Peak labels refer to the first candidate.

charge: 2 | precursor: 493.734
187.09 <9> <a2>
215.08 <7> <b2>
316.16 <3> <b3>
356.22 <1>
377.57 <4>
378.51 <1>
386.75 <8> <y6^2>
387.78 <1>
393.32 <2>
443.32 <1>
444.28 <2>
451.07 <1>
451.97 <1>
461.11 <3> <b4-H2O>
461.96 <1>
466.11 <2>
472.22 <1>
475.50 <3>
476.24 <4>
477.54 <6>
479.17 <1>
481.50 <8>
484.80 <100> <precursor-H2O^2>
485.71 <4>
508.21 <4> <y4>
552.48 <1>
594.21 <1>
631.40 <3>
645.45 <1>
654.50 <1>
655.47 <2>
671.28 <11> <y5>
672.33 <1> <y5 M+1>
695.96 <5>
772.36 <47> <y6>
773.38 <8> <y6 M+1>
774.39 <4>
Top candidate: TLTYDM[Oxidation]AR
Certainty: 0.99
Molecular formula: C41H67N11O15S | Theoretical neutral mass: 985.4539 Da | Explained intensity: 76% | Bonds covered: 3 of 7 | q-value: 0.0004 | Residues the ladder does not order: T1-L2, D5-R8

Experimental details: The protease here was trypsin. Fragmentation by CID; spectra measured on LTQ Orbitrap Velos. Expect fragment mass errors of up to 0.5 m/z.